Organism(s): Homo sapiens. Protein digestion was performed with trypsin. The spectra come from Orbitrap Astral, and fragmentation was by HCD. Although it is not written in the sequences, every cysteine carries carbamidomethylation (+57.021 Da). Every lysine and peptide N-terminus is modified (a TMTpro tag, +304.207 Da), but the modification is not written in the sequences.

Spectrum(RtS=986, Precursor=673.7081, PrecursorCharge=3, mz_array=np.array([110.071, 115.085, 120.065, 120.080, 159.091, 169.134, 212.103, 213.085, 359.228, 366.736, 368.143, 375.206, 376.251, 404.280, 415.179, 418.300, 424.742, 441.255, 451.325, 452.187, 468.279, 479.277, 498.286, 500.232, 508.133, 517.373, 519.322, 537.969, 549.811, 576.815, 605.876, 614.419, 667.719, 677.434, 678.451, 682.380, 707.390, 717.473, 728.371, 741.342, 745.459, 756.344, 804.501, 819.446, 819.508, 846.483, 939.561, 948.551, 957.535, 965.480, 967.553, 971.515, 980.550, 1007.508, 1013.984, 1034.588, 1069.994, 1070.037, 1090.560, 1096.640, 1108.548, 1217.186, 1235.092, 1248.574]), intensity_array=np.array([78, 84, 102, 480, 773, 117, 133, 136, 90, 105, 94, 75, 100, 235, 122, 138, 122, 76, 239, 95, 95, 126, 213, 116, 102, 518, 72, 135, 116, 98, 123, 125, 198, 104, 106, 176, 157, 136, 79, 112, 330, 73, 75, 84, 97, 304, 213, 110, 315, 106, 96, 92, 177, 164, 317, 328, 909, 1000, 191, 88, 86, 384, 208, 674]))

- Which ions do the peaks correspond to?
  451.33 [y1], 957.54 [y5], 479.28 [y5++], 404.28 [b1], 517.37 [b2], 614.42 [b3], 745.46 [b4], 415.18 [PMW internal], 120.08 [imm(F)], 159.09 [imm(W)]

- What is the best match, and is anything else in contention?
    VLPMWMPDFFK (high)

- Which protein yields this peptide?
  Katanin p60 ATPase-containing subunit A-like 1 (KATNAL1, Q9BW62), residues 225 to 235.